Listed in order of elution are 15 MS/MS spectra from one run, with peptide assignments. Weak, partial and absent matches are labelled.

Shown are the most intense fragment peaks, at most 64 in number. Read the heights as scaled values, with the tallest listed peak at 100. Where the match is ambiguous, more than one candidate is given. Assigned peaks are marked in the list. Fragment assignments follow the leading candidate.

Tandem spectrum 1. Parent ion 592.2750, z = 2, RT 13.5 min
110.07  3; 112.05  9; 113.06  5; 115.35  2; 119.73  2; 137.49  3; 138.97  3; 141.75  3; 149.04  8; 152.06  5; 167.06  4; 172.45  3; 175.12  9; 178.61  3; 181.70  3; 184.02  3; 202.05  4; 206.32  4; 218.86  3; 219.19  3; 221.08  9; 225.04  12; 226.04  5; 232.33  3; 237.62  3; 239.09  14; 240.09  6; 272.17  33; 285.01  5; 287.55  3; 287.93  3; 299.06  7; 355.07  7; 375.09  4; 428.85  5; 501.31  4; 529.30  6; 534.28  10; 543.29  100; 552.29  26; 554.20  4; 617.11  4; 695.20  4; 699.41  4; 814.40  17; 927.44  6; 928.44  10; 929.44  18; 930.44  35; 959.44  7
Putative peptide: unknown

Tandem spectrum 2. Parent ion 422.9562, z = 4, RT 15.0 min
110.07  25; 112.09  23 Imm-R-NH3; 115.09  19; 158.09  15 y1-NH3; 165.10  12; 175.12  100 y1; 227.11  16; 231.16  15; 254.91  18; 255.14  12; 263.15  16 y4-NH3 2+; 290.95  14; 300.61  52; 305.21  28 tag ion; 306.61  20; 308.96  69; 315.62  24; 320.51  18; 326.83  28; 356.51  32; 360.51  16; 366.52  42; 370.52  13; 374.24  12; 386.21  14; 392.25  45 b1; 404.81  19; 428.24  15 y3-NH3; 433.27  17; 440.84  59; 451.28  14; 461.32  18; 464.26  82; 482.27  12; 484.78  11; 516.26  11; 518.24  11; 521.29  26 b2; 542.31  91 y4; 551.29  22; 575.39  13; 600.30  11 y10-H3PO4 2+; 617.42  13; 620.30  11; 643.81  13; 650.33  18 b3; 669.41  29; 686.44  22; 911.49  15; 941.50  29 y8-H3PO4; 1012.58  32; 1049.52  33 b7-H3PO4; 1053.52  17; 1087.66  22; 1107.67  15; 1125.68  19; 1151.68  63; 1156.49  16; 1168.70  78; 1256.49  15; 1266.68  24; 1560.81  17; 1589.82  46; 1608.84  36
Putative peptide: [TMTpro]-SEESRSS[Phospho]PNRR (confidence 55%) / [TMTpro]-SEESRS[Phospho]SPNRR (confidence 30%) / [TMTpro]-SEES[Phospho]RSSPNRR (confidence 10%)
The doubt is over which residue is modified.

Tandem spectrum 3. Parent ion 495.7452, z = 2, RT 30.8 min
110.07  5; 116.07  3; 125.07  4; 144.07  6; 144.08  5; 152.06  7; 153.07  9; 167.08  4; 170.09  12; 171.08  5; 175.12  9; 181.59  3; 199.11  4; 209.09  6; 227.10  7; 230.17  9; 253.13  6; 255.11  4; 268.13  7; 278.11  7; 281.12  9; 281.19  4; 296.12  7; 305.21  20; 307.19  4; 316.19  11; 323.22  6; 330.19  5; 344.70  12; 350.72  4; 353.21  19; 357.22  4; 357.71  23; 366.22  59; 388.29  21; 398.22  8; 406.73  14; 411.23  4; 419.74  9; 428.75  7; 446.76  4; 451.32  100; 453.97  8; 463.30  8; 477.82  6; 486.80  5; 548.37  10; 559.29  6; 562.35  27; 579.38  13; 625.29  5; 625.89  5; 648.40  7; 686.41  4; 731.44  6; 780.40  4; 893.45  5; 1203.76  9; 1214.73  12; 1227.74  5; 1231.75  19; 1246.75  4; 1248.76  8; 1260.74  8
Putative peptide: no peptide assigned

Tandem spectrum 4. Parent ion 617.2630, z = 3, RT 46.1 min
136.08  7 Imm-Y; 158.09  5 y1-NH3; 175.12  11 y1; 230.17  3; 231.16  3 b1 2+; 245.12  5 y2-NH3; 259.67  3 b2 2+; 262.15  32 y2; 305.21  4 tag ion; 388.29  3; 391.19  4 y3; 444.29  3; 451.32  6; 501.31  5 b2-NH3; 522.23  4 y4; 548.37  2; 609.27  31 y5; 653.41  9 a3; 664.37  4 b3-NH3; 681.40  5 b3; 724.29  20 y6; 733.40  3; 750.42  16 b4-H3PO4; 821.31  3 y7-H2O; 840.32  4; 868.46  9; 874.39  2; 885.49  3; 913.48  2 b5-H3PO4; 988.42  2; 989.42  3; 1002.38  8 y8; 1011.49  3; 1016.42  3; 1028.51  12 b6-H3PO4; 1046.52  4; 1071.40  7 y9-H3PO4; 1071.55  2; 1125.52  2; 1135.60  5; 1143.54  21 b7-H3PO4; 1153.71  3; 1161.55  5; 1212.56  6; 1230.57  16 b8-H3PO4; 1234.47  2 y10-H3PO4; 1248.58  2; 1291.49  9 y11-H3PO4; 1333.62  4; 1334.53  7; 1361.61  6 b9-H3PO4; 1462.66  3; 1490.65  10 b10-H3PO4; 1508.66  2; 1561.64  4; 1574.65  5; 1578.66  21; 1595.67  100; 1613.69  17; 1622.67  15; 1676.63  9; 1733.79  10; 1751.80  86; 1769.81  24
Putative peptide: [TMTpro]-RGYS[Phospho]YDDSMESR (confidence 99%)
Elemental formula: C67[13C]7H114N19[15N]2O30PS
Matched intensity: 41%

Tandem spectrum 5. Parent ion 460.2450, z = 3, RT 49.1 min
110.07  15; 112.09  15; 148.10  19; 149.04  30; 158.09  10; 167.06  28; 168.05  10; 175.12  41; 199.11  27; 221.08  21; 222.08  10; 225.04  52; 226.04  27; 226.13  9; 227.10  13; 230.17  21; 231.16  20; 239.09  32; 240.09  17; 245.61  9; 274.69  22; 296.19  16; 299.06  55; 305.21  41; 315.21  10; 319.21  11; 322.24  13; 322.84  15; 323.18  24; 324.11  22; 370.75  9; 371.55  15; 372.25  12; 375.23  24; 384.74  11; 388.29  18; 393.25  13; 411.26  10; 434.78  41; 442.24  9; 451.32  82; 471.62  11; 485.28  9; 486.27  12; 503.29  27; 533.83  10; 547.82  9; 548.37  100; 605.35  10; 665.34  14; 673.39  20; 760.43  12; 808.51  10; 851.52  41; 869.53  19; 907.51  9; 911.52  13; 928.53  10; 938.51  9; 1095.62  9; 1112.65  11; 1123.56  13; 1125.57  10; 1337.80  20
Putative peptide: not identified

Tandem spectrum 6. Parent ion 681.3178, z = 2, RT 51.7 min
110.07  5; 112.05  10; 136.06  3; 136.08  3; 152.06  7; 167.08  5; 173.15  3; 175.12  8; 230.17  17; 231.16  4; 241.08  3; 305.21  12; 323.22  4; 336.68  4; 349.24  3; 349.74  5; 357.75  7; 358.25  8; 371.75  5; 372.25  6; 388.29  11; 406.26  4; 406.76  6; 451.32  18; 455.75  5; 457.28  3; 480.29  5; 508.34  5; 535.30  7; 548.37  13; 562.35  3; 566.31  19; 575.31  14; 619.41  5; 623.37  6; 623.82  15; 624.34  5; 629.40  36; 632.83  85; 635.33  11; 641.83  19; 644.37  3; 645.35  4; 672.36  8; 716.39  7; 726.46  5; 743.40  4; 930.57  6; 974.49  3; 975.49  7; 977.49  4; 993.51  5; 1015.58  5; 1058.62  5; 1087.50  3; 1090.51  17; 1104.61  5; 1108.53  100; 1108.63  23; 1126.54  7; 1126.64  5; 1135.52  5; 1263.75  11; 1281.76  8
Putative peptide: not identified

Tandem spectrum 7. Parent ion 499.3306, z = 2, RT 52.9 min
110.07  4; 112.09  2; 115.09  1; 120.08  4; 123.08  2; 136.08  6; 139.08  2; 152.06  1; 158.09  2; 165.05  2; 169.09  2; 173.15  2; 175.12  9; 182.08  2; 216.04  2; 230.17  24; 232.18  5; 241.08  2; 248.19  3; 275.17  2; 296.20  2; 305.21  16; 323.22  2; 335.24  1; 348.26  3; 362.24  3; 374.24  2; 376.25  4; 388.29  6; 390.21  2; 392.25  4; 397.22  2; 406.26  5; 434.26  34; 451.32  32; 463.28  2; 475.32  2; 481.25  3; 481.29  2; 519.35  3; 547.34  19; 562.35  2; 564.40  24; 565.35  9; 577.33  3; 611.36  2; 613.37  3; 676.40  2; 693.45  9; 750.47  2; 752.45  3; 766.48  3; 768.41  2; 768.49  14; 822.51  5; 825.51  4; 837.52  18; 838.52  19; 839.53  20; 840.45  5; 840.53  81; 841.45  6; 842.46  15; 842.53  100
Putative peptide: none found

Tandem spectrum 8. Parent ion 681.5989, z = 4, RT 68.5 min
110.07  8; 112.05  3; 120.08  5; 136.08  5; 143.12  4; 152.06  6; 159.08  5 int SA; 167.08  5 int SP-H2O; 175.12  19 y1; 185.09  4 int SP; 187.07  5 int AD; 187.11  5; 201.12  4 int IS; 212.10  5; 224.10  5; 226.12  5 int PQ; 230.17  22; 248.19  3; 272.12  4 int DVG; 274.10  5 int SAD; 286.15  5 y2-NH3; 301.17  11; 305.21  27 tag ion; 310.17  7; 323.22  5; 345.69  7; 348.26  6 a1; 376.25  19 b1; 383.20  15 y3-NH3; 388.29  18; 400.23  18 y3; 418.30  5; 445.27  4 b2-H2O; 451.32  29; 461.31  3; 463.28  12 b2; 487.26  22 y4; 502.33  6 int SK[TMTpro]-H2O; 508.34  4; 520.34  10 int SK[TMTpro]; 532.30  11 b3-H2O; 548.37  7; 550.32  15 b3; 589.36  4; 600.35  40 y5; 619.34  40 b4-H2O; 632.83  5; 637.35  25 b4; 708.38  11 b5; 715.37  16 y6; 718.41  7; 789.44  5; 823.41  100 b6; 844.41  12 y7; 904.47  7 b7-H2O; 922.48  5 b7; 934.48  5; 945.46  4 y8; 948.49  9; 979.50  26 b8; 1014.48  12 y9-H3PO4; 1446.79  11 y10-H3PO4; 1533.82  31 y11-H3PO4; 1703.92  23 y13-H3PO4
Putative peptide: [TMTpro]-ASSSADVGISK[TMTpro]S[Phospho]TEDLSPQR (confidence 90%) / [TMTpro]-ASSSADVGIS[Phospho]K[TMTpro]STEDLSPQR (confidence 5%)
The doubt is over which residue is modified.
Elemental formula: C98[13C]14H190N27[15N]4O44P
Matched intensity: 74%

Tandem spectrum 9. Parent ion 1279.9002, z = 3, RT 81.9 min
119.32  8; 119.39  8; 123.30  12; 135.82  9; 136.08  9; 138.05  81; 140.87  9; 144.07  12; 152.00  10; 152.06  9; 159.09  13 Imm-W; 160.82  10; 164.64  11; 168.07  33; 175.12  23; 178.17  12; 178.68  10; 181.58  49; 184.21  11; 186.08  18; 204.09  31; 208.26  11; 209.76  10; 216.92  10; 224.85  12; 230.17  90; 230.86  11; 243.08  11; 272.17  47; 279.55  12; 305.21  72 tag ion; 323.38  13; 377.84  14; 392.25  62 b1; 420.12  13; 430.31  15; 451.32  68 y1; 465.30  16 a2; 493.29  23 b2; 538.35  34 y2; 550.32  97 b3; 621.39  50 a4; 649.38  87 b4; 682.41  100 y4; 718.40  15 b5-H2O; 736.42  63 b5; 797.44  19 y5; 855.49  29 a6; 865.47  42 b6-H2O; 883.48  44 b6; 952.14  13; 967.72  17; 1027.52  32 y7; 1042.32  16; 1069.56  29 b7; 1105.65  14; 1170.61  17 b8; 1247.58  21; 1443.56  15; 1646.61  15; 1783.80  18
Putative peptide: [TMTpro]-STGVSFWTQDS[Phospho]DENEQERQSDTEDGSSK[TMTpro] (confidence 50%) / [TMTpro]-STGVSFWTQDSDENEQERQS[Phospho]DTEDGSSK[TMTpro] (confidence 35%)
The doubt is over which residue is modified.

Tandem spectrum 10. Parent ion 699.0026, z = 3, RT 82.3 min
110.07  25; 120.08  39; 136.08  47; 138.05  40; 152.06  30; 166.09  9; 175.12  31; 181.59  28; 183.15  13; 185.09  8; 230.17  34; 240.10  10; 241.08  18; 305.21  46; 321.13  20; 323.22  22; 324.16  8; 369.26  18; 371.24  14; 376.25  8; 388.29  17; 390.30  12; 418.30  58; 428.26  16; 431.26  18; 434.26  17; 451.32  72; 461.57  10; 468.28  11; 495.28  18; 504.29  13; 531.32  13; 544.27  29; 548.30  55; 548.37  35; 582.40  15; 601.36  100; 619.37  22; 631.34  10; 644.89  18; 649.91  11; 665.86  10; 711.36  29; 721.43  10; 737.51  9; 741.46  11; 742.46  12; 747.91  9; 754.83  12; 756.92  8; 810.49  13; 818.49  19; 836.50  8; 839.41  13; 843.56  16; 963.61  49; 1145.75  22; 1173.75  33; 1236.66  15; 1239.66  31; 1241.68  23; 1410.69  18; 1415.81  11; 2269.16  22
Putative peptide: unassigned

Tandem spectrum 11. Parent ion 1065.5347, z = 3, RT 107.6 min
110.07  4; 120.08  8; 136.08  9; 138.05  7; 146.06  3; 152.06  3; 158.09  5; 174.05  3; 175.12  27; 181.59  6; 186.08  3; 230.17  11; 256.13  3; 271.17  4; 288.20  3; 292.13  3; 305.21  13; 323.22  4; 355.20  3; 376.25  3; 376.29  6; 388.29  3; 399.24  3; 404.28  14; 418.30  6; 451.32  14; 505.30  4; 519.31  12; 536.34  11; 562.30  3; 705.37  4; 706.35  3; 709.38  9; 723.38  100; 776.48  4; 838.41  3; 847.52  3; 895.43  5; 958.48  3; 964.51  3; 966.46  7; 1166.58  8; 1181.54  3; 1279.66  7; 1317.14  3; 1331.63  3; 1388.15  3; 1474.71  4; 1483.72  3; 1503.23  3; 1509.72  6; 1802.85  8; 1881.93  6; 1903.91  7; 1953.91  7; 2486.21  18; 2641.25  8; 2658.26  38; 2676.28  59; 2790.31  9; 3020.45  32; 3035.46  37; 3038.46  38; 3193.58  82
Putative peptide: not identified

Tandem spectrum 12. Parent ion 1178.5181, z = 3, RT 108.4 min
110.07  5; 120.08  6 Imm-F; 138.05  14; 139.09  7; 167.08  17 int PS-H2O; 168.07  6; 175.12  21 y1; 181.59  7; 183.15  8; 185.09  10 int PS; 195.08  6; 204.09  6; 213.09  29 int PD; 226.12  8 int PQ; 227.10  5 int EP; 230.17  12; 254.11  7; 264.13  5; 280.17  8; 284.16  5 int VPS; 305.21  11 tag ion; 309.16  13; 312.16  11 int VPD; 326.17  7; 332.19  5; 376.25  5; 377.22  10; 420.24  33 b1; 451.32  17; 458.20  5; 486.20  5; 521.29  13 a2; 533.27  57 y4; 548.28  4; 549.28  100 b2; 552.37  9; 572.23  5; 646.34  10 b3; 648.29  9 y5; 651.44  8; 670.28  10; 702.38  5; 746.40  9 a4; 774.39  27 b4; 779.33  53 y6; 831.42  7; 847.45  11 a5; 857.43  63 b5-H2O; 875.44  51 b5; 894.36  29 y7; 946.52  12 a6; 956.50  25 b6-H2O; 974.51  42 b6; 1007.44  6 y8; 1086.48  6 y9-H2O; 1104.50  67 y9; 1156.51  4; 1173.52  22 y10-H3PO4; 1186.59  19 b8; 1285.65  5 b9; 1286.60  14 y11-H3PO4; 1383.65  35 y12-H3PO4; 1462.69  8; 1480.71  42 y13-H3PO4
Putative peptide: [TMTpro]-DEPQTVPDVPSFGDS[Phospho]PPLS[Phospho]PIDMDTQER (confidence 80%) / [TMTpro]-DEPQTVPDVPS[Phospho]FGDSPPLS[Phospho]PIDMDTQER (confidence 20%)
The doubt is over which residue is modified.

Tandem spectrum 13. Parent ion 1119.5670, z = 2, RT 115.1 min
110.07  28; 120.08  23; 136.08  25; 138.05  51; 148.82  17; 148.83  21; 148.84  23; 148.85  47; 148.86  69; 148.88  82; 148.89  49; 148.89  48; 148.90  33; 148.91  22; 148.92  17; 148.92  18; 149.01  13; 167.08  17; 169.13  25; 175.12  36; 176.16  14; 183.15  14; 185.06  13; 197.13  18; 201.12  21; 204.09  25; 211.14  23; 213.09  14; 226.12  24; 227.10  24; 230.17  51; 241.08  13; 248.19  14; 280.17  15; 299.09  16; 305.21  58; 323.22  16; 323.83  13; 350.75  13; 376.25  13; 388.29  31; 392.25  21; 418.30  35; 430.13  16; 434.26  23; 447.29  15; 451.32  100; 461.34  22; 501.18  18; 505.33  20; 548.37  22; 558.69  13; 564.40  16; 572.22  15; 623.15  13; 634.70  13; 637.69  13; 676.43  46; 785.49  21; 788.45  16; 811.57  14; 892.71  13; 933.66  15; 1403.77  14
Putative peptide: unassigned

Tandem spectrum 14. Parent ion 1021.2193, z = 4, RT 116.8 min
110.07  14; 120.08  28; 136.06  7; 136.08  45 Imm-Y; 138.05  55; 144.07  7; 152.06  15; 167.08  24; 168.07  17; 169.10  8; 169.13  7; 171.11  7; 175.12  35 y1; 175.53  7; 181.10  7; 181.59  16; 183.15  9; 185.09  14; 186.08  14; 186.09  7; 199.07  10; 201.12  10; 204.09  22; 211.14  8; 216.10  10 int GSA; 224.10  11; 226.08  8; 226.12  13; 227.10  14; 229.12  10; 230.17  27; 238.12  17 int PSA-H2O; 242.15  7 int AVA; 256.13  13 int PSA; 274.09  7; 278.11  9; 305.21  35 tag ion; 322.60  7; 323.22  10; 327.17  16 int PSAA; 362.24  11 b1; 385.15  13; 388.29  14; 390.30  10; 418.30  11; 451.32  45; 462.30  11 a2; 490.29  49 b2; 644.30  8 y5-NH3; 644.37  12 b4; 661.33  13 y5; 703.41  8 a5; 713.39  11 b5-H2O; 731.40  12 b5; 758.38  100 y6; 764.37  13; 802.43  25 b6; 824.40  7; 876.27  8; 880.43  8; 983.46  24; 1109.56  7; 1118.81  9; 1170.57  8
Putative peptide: [TMTpro]-GQPGSAY[Phospho]DGTGQPSAAYLSMSQGAVANANSTPPPYER (confidence 25%) / [TMTpro]-GQPGSAYDGTGQPSAAYLSMSQGAVANANST[Phospho]PPPYER (confidence 15%) / [TMTpro]-GQPGSAYDGTGQPSAAYLSMSQGAVANANS[Phospho]TPPPYER (confidence 5%) / [TMTpro]-GQPGSAYDGTGQPSAAY[Phospho]LSMSQGAVANANSTPPPYER (confidence 5%)
The doubt is over which residue is modified.

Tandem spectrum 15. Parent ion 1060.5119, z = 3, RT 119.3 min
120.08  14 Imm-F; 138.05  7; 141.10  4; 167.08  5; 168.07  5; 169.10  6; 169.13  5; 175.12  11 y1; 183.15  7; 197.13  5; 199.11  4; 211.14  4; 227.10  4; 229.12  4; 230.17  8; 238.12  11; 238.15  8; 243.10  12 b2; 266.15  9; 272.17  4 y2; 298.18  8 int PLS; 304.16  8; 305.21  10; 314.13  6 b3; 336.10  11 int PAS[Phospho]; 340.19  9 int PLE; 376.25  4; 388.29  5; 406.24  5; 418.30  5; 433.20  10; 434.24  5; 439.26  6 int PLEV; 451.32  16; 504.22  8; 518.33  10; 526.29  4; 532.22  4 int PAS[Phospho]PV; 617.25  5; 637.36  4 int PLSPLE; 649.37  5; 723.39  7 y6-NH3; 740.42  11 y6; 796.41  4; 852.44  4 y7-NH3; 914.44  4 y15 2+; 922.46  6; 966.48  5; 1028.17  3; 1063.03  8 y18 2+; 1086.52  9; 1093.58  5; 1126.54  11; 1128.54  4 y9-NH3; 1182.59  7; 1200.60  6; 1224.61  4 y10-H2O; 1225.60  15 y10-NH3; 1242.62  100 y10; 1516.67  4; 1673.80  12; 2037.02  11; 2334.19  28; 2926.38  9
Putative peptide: [Acetyl]-AEAPAS[Phospho]PVPLSPLEVELDPEFEPQSRPR (confidence 85%)
Elemental formula: C138H216N35O49P
Matched intensity: 44%

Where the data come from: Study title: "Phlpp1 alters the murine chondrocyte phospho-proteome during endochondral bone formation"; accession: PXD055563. The sample originates from Mus musculus. Conditions of this sample: material: chondrocytes; extract: phosphopeptide enriched (Fe-NTA); fraction: 05. Digestion was done with trypsin. What were the spectra measured on? Orbitrap Fusion Lumos.